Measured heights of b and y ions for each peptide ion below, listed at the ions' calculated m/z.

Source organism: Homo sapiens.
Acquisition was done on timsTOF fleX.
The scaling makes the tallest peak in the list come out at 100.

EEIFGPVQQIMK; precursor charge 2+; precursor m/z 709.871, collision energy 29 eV
259.092	49	b2
519.245	53	b4
519.296	53	y4
576.266	61	b5
647.354	82	y5
843.476	82	y7
900.446	23	b8
900.497	100	y8
1047.566	56	y9
1141.589	20	b10

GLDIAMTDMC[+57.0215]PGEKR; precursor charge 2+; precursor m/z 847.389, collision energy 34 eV
489.278	48	y4
586.331	100	y5
601.301	99	b6
746.361	35	y6
877.402	63	y7
992.429	73	y8
1093.476	76	y9
1224.517	13	y10
1295.554	55	y11

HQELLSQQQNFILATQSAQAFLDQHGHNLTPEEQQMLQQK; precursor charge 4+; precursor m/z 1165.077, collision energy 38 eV
516.314	60	y4
603.797	100	b10^2
708.367	53	b6
836.426	44	b7
1504.220	82	y26^2

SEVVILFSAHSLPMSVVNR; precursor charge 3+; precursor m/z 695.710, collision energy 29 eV
289.162	49	y2
316.150	81	b3
401.716	37	y7^2
415.219	50	b4
528.303	40	b5
574.331	38	y5
585.811	30	b11^2
605.822	62	y11^2
641.387	51	b6
642.353	46	b12^2
649.338	24	y12^2
705.371	17	y6
722.872	47	y13^2
756.400	5	b14^2
779.414	58	y14^2
802.424	100	y7
835.956	83	y15^2
885.490	73	y16^2
915.508	20	y8
935.024	91	y17^2
999.546	38	y18^2
1002.540	30	y9
1283.699	50	b12

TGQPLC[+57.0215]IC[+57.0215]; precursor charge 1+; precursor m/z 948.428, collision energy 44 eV
287.135	66	b3
292.133	35	y2
384.188	59	b4
452.163	72	y3
497.272	34	b5
657.302	37	b6
662.300	100	y5
770.387	70	b7
790.359	49	y6

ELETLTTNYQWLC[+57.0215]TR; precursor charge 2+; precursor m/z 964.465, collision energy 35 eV
243.134	30	b2
276.167	100	y2
436.197	35	y3
549.281	39	y4
586.308	50	b5
687.356	28	b6
735.361	79	y5
863.419	62	y6
902.447	14	b8
1026.483	41	y7
1065.510	40	b9
1140.526	35	y8
1193.568	20	b10
1241.573	39	y9
1342.621	52	y10
1455.705	18	y11
1492.732	20	b12
1685.795	22	y13

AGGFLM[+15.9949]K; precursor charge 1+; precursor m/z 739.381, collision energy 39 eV
294.148	100	y2
407.232	41	y3
446.240	44	b5
554.301	26	y4
593.275	18	b6
611.322	26	y5
668.344	22	y6

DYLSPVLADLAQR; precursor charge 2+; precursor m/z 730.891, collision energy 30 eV
374.215	14	y3
392.182	91	b3
479.214	64	b4
602.326	60	y5
673.363	40	y6
786.447	31	y7
788.419	31	b7
885.515	85	y8
982.568	100	y9
1069.600	46	y10

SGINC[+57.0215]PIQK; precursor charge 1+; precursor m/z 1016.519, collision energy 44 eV
485.308	100	y4
532.218	50	b5
645.339	56	y5
742.355	58	b7
759.382	42	y6
870.414	51	b8

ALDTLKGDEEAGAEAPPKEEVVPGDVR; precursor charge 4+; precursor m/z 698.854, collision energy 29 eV
274.187	82	y2
300.155	72	b3
389.214	26	y3
446.236	61	y4
514.287	15	b5
536.761	55	b10^2
543.289	100	y5
572.280	71	b11^2
600.791	39	b12^2
636.309	31	b13^2
642.357	46	y6
642.382	45	b6
661.359	43	y12^2
696.878	85	y13^2
699.404	22	b7
700.831	55	b14^2
736.349	43	b15^2
741.425	29	y7
761.399	52	y14^2
796.918	33	y15^2
814.430	42	b8
825.428	61	y16^2
860.947	22	y17^2
943.473	31	b9
961.971	69	b19^2
999.511	28	y9
1026.492	38	b20^2
1072.516	42	b10
1076.014	39	y21^2
1076.026	48	b21^2
1125.560	43	b22^2
1143.553	49	b11
1200.574	34	b12
1202.598	25	b24^2
1224.658	15	y11
1271.611	36	b13

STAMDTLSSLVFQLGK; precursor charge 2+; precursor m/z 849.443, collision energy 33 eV
260.124	61	b3
317.218	100	y3
391.165	68	b4
445.277	66	y4
506.192	60	b5
592.345	72	y5
607.239	62	b6
691.414	98	y6
720.323	72	b7
804.498	61	y7
891.530	61	y8
978.562	50	y9
1007.471	41	b10
1091.646	48	y10
1106.540	48	b11
1192.694	45	y11
1307.721	30	y12
1381.667	45	b13
1494.751	52	b14
1509.798	42	y14

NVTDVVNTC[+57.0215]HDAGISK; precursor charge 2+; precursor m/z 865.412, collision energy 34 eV
475.287	84	y5
529.262	100	b5
590.314	93	y6
628.330	84	b6
727.373	76	y7
887.404	17	y8
1102.495	47	y10
1140.510	88	b10
1496.680	72	b14
1516.706	48	y14

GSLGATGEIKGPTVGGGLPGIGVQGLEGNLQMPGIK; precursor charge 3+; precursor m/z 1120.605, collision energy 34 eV
414.271	99	y4
673.315	13	b8
673.370	73	y6
904.490	97	y18^2
914.494	66	b10
957.519	20	y9
1052.573	100	b24^2
1081.084	17	b25^2
1086.561	96	y10
1146.623	28	y24^2
1256.667	58	y12
1268.684	61	b14
1408.251	87	b31^2
1408.771	80	y29^2
1473.771	75	b32^2
1552.833	44	b18

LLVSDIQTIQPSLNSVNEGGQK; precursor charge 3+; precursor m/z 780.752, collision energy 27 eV
227.175	20	b2
326.244	22	b3
389.214	18	y4
409.704	24	y8^2
413.276	18	b4
466.725	25	y9^2
518.257	7	y5
523.267	16	y10^2
528.303	27	b5
615.310	100	y12^2
632.300	31	y6
641.387	23	b6
679.339	53	y13^2
731.368	21	y7
735.881	12	y14^2
769.445	26	b7
786.405	22	y15^2
818.400	24	y8
850.434	27	y16^2
870.493	23	b8
906.976	18	y17^2
932.443	29	y9
964.490	24	y18^2
983.577	40	b9
1008.006	16	y19^2
1045.527	9	y10
1057.540	18	y20^2
1111.636	29	b10
1132.559	7	y11
1229.612	25	y12
1295.721	3	b12
1357.671	9	y13